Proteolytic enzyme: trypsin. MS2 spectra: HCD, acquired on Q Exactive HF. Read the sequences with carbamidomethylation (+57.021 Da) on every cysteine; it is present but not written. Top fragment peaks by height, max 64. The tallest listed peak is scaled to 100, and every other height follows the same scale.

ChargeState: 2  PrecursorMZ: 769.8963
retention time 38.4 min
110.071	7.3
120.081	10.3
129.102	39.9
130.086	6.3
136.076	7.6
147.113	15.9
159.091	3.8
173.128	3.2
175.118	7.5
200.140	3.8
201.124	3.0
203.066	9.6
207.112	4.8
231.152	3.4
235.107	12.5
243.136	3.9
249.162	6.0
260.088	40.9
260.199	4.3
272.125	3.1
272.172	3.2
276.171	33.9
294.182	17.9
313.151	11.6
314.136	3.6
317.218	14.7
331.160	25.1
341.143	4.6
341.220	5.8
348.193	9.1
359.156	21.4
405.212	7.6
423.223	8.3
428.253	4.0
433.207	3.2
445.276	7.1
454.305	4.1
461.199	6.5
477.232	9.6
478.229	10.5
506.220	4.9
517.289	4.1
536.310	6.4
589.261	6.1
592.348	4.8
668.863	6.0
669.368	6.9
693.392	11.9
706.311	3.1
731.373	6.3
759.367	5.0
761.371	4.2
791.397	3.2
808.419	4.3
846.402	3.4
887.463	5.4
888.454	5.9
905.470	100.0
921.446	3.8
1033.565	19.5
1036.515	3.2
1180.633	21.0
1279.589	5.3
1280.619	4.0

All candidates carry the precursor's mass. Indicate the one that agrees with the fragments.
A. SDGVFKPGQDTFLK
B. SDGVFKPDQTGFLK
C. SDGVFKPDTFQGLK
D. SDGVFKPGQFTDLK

C, SDGVFKPDTFQGLK. Matched b and y ions by option: 14 for A, 16 for B, 19 for C and 14 for D.

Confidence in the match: 99%
Fragment matches:
  147.113 y1
  260.199 y2
  317.218 y3
  445.276 y4
  592.348 y5
  693.392 y6
  808.419 y7
  905.470 y8
  1033.565 y9
  517.289 y9++
  1180.633 y10
  668.863 y12++
  203.066 b2
  260.088 b3
  359.156 b4
  506.220 b5
  731.373 b7
  846.402 b8
  1279.589 b12
  129.102 y1-H2O
  130.086 y1-NH3
  428.253 y4-NH3
  791.397 y7-NH3
  887.463 y8-H2O
  888.454 y8-NH3
  341.143 b4-H2O
  331.160 a4
  478.229 a5
  761.371 prec-NH3++
  272.125 int(DGV)
  276.171 int(FK)
  314.136 int(PDT)
  461.199 int(PDTF)
  589.261 int(PDTFQ)
  120.081 Imm-F
  669.368 y12++ iso1